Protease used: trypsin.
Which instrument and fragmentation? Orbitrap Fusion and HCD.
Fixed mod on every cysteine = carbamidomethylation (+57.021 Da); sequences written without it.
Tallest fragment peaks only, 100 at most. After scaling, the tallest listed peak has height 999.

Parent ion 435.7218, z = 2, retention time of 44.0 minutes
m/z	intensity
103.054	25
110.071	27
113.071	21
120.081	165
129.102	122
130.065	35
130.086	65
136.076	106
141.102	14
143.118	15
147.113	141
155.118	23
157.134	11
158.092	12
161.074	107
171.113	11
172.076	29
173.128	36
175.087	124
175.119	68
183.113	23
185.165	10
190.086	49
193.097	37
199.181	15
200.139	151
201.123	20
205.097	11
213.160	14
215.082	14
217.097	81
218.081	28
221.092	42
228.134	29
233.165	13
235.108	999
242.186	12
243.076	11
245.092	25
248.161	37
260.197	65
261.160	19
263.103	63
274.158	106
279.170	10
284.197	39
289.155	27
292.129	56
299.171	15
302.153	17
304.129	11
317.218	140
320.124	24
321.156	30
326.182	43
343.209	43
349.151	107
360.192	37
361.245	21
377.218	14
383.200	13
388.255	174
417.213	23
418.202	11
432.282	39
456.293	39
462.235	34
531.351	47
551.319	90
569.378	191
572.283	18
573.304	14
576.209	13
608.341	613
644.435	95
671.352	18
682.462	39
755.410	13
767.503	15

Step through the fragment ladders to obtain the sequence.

Neutral mass 869.429 Da (precursor m/z 435.7218, 2+).

y ladder as read from the C-terminus, with water plus a proton (19.018) as the base:
y1 147.113: +128.095 = K
y2 260.197: +113.084 = L/I
y3 317.218: +57.021 = G
y4 388.255: +71.037 = A
y5 551.319: +163.064 = Y
y6 608.341: +57.022 = G
y7 755.410: +147.069 = F
Gap between the last y ion and the whole peptide (MH+): 115.03 = D

From the N-terminus, the b series, with one proton (1.007) as its origin:
b2 263.103: +262.096 = a mass that would fit D + F, or M + M
b3 320.124: +57.021 = G

The peptide in the match is DFGYAGLK, at 869.428 Da by calculation. The mass differences alone cannot distinguish L from I.

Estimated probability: 0.99
Fragment assignments:
- 120.081: imm F
- 129.102: y1-H2O
- 130.086: y1-NH3
- 136.076: imm Y
- 143.118: int. GL-CO
- 147.113: y1
- 171.113: int. GL
- 193.097: int. GY-CO
- 205.097: int. FG
- 221.092: int. GY
- 235.108: a2
- 242.186: y2-H2O
- 245.092: b2-H2O
- 260.197: y2
- 263.103: b2
- 292.129: a3
- 317.218: y3
- 320.124: b3
- 349.151: int. GYAG
- 388.255: y4
- 551.319: y5
- 608.341: y6
- 755.410: y7